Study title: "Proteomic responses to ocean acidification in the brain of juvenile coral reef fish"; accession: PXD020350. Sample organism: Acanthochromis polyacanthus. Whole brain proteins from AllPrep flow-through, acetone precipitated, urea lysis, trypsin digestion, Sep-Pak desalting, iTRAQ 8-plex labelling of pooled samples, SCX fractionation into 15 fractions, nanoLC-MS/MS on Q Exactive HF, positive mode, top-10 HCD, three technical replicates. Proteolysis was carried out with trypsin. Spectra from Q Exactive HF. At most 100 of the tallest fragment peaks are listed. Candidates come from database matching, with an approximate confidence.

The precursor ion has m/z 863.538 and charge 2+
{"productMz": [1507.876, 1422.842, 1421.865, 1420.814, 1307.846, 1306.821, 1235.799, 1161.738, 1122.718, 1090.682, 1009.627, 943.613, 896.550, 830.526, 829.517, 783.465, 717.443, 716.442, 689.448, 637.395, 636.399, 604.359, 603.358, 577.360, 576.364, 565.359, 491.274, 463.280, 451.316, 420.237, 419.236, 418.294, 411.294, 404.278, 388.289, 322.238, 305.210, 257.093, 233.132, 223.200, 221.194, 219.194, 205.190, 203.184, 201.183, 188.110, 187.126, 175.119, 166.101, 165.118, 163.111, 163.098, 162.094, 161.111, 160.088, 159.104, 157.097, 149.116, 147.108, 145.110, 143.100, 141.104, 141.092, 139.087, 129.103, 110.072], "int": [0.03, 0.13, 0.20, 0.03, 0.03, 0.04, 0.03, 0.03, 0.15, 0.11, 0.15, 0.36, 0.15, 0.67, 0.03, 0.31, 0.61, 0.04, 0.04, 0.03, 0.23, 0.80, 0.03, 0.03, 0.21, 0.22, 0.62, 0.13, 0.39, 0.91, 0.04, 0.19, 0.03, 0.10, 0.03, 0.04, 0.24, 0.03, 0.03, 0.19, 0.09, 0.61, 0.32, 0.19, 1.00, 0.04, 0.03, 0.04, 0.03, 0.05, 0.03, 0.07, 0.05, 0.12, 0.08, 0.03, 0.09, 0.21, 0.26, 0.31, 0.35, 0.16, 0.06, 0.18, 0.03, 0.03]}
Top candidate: (+304.21)-DALLLIFANK(+304.21)
Reliability: 50%
Alternatives: (+304.21)-DAIILIFANK(+304.21) - 50%
The sequence fits with Ile and with Leu.
Observed mass: 1725.061 Da
Ion assignments (first sequence): 451.316 [y1], 565.359 [y2], 636.399 [y3], 783.465 [y4], 896.550 [y5], 1009.627 [y6], 1122.718 [y7], 1235.799 [y8], 1306.821 [y9], 420.237 [b1], 491.274 [b2], 604.359 [b3], 717.443 [b4], 830.526 [b5], 943.613 [b6], 1090.682 [b7], 463.280 [a2], 576.364 [a3], 689.448 [a4], 411.294 [int. ALLL], 305.210 [cleaved tag]